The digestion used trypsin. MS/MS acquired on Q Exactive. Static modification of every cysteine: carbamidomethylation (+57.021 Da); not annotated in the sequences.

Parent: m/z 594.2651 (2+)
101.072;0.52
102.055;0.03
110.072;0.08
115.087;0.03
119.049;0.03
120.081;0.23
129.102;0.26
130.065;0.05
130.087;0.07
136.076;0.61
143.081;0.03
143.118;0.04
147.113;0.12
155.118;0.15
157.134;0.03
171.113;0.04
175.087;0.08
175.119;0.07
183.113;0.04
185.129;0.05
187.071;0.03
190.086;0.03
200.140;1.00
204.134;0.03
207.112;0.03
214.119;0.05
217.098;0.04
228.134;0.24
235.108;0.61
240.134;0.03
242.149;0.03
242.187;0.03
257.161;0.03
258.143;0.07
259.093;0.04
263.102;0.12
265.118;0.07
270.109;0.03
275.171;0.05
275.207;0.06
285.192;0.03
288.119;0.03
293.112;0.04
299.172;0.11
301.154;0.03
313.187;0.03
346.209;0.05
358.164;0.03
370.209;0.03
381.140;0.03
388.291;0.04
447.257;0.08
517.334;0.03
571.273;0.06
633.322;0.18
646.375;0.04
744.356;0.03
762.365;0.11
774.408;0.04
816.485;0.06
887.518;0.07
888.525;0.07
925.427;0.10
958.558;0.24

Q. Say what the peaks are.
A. y1 +K at 147.113 | y2 +Q at 275.171 | y3 +A at 346.209 | y4 +T at 447.257 | y6 +GE at 633.322 | y7 +E at 762.365 | y8 +Y at 925.427 | b2 +DF at 263.102 | y1-H2O at 129.102 | y1-NH3 at 130.087 | y2-H2O at 257.161 | y2-NH3 at 258.143 | y7-H2O at 744.356 | a2 at 235.108 | internal GET-H2O at 270.109 | internal GET at 288.119 | immonium Q at 101.072 | immonium E at 102.055 | immonium F at 120.081 | immonium Y at 136.076

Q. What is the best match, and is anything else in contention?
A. DFYEGETAQK (99%)

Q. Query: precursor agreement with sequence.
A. Error +1.2 ppm vs. calculated m/z 594.2644.

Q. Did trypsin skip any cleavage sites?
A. Missed sites: 0.